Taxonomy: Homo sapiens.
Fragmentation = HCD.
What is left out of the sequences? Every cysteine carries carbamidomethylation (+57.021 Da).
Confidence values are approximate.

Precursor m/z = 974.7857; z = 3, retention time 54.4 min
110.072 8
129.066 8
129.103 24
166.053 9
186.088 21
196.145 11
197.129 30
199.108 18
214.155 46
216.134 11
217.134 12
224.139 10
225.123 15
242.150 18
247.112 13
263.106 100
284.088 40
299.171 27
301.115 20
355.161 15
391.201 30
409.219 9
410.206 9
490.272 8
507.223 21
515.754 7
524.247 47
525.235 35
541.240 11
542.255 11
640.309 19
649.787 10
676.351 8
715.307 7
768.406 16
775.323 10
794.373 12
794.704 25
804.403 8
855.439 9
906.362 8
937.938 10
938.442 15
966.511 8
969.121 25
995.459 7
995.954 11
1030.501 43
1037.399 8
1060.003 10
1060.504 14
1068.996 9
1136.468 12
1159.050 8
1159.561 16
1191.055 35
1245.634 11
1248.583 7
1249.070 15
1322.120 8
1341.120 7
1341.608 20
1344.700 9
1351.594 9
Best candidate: QLGQDPFFDMHMMVSKPEQWVKPM(ox)
Confidence: 99%
Alternative assignments: none found
Mods: oxidation on M24 | Elemental formula: C131H196N32O36S4 | Calculated mass: 2921.3373 Da | Observed mass: 2921.335 Da
Explained peaks: [(263.106, "y2"), (524.247, "b5-H2O"), (214.155, "a2"), (1030.501, "y8"), (1191.055, "y19^2+"), (525.235, "b5-NH3"), (391.201, "y3"), (299.171, "b3"), (969.121, "precursor-NH3^3+"), (507.223, "int. DPFF"), (186.088, "int. GQ"), (301.115, "int. GQD"), (640.309, "int. PEQWV"), (199.108, "y2-CH4SO"), (242.150, "b2"), (768.406, "int. PEQWVK"), (1159.561, "y19-CH4SO^2+ iso1"), (355.161, "int. PEQ"), (225.123, "b2-NH3"), (938.442, "y15^2+ iso1"), (1060.504, "y17-H2O^2+ iso1"), (995.954, "b17^2+ iso1"), (216.134, "int. SK"), (1245.634, "y10"), (541.240, "int. PEQW"), (542.255, "b5"), (937.938, "y15^2+"), (775.323, "int. PFFDMH"), (1060.003, "y17-H2O^2+"), (224.139, "b2-H2O"), (649.787, "b11-H2O^2+"), (1068.996, "y17^2+"), (166.053, "y1"), (409.219, "b4-H2O"), (410.206, "b4-NH3"), (1344.700, "y11"), (966.511, "y8-CH4SO"), (676.351, "y5"), (490.272, "y4"), (804.403, "y6"), (1322.120, "b22-NH3^2+"), (1159.050, "y19-CH4SO^2+"), (110.072, "imm(H)"), (1341.120, "y22^2+"), (995.459, "b17^2+"), (515.754, "y8^2+"), (715.307, "b12-H2O^2+"), (1248.583, "y20^2+")]